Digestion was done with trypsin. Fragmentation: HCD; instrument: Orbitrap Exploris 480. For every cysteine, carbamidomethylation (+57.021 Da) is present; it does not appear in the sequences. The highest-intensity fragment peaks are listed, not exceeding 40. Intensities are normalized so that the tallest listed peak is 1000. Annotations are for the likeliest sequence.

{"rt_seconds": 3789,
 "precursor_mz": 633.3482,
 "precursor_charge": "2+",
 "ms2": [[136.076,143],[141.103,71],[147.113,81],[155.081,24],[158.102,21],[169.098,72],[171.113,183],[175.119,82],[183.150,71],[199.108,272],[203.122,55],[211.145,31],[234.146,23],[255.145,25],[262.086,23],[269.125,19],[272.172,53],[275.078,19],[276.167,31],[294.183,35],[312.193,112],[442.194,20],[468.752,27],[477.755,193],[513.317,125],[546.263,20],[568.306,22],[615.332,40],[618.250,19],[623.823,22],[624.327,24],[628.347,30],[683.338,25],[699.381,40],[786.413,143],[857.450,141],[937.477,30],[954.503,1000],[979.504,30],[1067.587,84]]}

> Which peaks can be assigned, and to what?
175.119 is y1 +R; 272.172 is y2 +P; 513.317 is y4 +QL; 628.347 is y5 +D; 699.381 is y6 +A; 786.413 is y7 +S; 857.450 is y8 +A; 954.503 is y9 +P; 477.755 is y9 2+; 1067.587 is y10 +I; 199.108 is b2 +TP; 312.193 is b3 +I; 255.145 is y2-NH3; 937.477 is y9-NH3; 468.752 is y9-H2O 2+; 294.183 is b3-H2O; 171.113 is a2; 141.103 is int(PA-CO); 169.098 is int(PA); 183.150 is int(PI-CO); 211.145 is int(PI); 442.194 is int(PASAD)

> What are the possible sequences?
  TPIPASADQLPR, probability 99%

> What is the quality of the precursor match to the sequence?
The calculated m/z comes out at 633.3461, for an error of +3.4 ppm.

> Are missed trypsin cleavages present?
It has none.

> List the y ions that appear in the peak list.
y1, y2, y4, y5, y6, y7, y8, y9 and y10.

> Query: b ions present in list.
b2 and b3.